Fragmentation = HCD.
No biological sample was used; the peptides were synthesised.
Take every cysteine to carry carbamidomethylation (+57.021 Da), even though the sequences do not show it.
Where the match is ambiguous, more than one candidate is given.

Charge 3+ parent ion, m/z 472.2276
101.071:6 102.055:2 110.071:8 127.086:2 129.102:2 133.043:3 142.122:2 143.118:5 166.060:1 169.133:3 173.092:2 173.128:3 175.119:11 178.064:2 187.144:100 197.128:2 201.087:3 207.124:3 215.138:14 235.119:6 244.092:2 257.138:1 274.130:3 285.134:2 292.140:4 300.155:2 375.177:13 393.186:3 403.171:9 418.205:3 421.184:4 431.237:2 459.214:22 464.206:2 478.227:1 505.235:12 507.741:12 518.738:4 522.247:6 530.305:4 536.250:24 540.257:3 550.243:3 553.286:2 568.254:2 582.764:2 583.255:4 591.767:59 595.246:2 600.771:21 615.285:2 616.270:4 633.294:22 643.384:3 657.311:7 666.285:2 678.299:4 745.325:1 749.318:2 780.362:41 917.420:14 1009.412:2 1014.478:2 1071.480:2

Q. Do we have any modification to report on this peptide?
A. No, there is none to report.

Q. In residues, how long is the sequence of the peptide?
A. 12 residues.

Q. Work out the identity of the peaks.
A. 187.14 a2, 591.77 y10-H2O^2+, 780.36 y6, 536.25 y9^2+, 633.29 y5, 459.21 y7^2+, 600.77 y10^2+, 215.14 b2, 917.42 y7, 507.74 y8^2+, 505.24 y4, 175.12 y1, 110.07 immonium H, 657.31 y11^2+, 235.12 internal PH, 101.07 immonium Q, 292.14 internal GPH, 616.27 y5-NH3, 421.18 internal EGPH, 207.12 internal PH-CO, 418.21 y3, 300.16 internal LEG, 102.06 immonium E, 244.09 internal NE, 285.13 internal HF, 1014.48 y8, 197.13 b2-H2O, 615.29 y5-H2O, 257.14 internal HF-CO

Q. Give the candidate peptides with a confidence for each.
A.
1. TLEGPHFQSNER - 99%

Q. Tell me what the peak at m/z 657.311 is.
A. For m/z 657.311, the assignment is y11^2+: the last 11 residues (LEGPHFQSNER), charge 2+.